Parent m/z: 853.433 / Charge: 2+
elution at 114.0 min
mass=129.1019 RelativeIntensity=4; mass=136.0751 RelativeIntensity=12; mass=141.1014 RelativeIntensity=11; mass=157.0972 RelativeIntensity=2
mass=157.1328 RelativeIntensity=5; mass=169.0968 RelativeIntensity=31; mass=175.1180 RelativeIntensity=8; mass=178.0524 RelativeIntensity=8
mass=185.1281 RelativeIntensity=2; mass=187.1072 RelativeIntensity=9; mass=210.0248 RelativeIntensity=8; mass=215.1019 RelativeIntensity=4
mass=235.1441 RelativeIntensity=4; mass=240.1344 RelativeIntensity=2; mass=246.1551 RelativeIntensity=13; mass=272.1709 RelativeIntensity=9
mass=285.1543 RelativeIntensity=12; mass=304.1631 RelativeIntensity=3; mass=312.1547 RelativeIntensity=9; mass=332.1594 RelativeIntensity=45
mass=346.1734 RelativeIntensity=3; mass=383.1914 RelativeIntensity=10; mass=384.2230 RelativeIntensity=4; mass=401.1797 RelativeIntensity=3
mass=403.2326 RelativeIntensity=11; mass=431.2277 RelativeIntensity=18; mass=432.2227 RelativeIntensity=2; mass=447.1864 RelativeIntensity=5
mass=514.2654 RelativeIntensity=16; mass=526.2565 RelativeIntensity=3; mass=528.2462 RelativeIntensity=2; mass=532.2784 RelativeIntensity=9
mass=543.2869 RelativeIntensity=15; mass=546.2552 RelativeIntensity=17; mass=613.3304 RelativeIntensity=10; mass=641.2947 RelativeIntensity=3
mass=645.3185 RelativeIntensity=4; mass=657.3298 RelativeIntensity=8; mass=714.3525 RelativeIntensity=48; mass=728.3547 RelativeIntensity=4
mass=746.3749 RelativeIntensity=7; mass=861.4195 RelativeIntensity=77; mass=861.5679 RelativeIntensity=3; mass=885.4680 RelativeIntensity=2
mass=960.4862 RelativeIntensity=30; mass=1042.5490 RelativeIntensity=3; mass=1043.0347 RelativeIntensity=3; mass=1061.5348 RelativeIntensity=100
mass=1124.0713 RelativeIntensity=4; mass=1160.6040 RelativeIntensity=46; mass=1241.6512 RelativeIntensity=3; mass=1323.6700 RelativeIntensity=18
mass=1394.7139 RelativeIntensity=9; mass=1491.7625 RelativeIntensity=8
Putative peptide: DVPAYVTVFGNPAEAR
ID confidence: 99%
Modifications: none | Theoretical neutral mass: 1704.8471 Da | Cleavages seen: 12 of 15 | Protein's organism: Pseudomonas aeruginosa
Interpreted peaks: 136.0751: immonium Y; 141.1014: PA-CO internal; 169.0968: PA internal; 175.1180: y_1; 187.1072: a_2; 215.1019: b_2; 246.1551: y_2; 304.1631: VFG internal; 312.1547: b_3; 332.1594: PAY internal; 383.1914: b_4; 431.2277: VPAY internal; 526.2565: y_5-NH3; 528.2462: b_5-H2O; 532.2784: PAYVT internal; 543.2869: y_5; 546.2552: b_5; 645.3185: b_6; 657.3298: y_6; 714.3525: y_7; 728.3547: b_7-H2O; 746.3749: b_7; 861.4195: y_8; 960.4862: y_9; 1061.5348: y_10; 1160.6040: y_11; 1323.6700: y_12; 1394.7139: y_13; 1491.7625: y_14

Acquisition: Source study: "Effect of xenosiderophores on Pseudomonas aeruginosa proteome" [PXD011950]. In terms of species, the sample is from Pseudomonas aeruginosa PAO1. Cells lysed by sonication; protein precipitated with ammonium acetate in methanol, reduced, alkylated and digested with trypsin; nanoLC-MS/MS on an EASY-nLC 1000 with a Q Exactive Plus, label-free shotgun proteomics. Conditions of this sample: strain: PAO1; material: cell lysate; medium: iron-starvation medium. Protease for the digest: trypsin.